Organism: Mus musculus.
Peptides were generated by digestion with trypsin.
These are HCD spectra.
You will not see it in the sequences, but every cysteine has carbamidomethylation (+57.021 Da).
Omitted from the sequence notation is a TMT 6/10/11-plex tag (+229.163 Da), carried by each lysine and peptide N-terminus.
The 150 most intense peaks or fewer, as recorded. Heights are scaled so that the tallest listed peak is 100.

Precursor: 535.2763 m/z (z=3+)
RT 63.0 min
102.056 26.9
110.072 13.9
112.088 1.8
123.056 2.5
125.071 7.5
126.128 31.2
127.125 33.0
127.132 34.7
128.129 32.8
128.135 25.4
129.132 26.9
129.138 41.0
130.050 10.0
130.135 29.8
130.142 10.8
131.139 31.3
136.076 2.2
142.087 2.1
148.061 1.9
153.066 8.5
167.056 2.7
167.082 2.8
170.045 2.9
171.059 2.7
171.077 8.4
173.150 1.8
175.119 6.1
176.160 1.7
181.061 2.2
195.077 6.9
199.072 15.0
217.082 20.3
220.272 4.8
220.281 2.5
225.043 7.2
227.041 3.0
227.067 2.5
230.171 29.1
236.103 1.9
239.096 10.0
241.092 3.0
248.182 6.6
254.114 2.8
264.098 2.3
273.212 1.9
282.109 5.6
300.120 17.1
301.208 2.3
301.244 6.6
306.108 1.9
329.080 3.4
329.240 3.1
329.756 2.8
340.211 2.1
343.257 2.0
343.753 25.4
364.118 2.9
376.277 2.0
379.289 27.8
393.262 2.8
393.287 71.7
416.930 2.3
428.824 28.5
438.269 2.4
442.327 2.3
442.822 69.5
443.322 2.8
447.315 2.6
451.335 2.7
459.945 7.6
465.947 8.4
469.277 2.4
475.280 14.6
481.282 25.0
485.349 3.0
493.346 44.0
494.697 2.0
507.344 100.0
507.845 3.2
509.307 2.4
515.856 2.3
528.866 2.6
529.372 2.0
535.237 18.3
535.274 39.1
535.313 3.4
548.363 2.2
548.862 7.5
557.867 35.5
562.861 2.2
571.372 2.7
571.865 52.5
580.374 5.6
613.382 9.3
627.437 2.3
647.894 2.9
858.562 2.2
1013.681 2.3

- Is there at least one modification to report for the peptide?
  Yes, modified as follows: oxidation on M7 and phosphorylation on S8.

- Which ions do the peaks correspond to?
  * 148.061 = y1
* 329.240 = b1
* 343.753 = b2++
* 393.287 = b3++
* 442.822 = b4++
* 1013.681 = b5
* 507.344 = b5++
* 571.865 = b6++
* 130.050 = y1-H2O
* 217.082 = y2-H3PO4
* 364.118 = y3-H3PO4
* 562.861 = b6-H2O++
* 301.244 = a1
* 535.274 = prec+++
* 102.056 = imm E
* 230.171 = whole tag
* 126.128 = reporter ion
* 127.125 = reporter ion
* 127.132 = reporter ion
* 128.129 = reporter ion
* 128.135 = reporter ion
* 129.132 = reporter ion
* 129.138 = reporter ion
* 130.135 = reporter ion
* 130.142 = reporter ion
* 131.139 = reporter ion
* 443.322 = b4++ 13C
* 507.845 = b5++ 13C

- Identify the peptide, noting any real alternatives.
  VKVVEEM[Oxidation]S[Phospho]E (prob. 99%)

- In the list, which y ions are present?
  y1.

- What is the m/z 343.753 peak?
  For m/z 343.753, the assignment is b2++: the first 2 residues (VK), charge 2+.

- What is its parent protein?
  H/ACA ribonucleoprotein complex subunit DKC1 (Dkc1, Q9ESX5), residues 501 to 509.

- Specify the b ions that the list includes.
  b1, b2, b3, b4, b5 and b6.